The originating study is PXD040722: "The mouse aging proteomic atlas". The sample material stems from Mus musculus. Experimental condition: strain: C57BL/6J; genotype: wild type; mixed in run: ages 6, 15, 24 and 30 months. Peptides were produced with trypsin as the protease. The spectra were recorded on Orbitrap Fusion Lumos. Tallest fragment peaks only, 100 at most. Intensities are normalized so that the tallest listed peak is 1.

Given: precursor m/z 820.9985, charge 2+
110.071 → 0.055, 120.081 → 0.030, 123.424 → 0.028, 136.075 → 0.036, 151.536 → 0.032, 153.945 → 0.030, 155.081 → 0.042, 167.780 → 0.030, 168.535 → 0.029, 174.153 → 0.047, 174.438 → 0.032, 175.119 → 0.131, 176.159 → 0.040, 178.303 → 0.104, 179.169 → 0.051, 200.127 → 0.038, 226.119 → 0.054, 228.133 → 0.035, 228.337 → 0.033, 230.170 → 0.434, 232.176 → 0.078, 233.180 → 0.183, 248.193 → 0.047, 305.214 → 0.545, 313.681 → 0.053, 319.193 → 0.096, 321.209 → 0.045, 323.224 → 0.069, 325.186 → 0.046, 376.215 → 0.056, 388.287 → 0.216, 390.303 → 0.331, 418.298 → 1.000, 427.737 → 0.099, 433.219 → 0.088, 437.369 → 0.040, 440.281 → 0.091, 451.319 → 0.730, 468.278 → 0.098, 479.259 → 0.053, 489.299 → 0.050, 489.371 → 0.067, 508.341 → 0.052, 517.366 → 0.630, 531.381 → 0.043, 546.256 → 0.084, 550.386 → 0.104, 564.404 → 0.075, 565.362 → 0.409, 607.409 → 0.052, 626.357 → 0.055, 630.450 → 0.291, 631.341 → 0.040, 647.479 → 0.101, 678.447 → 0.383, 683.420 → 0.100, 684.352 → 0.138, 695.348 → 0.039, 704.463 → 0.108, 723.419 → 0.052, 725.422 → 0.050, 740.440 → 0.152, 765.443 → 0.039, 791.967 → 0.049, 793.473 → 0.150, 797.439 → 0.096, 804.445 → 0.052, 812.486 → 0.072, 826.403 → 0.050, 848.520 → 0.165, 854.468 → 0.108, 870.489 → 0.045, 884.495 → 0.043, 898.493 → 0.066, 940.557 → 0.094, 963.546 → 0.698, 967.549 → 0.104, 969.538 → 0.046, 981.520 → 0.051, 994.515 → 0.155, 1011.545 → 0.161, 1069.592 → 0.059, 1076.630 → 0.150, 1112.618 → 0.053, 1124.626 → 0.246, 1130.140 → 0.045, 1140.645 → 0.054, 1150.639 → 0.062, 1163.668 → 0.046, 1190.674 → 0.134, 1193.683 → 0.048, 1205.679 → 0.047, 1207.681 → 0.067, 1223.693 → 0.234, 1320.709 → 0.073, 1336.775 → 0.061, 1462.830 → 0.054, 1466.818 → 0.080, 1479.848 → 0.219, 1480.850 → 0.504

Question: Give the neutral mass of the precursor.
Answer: Neutral mass = 2 × (m/z − 1.00728) = 1639.982 Da.

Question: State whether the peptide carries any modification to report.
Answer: Yes. The peptide carries the following: a TMTpro tag on the N-terminus, dioxidation on W4 and a TMTpro tag on K8.

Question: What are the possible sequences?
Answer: [TMTpro]-LVLW[Dioxidation]DINK[TMTpro] [90%]

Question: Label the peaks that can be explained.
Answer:
* 228.13 = IN internal
* 305.21 = tag ion
* 390.30 = a1
* 418.30 = b1
* 451.32 = y1
* 489.37 = a2
* 517.37 = b2
* 546.26 = VLW[Dioxidation]D internal
* 565.36 = y2
* 630.45 = b3
* 678.45 = y3
* 793.47 = y4
* 812.49 = parent-17(2+)
* 848.52 = b4
* 963.55 = b5
* 994.52 = y5-17
* 1011.55 = y5
* 1076.63 = b6
* 1124.63 = y6
* 1190.67 = b7
* 1205.68 = y7-18
* 1223.69 = y7

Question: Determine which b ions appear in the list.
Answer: b1, b2, b3, b4, b5, b6 and b7.

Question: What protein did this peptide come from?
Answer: 17-beta-hydroxysteroid dehydrogenase 13 (Hsd17b13, Q8VCR2), residues 63 to 70; number of other genes with the same peptide: 1.

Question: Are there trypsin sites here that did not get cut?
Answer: There are none.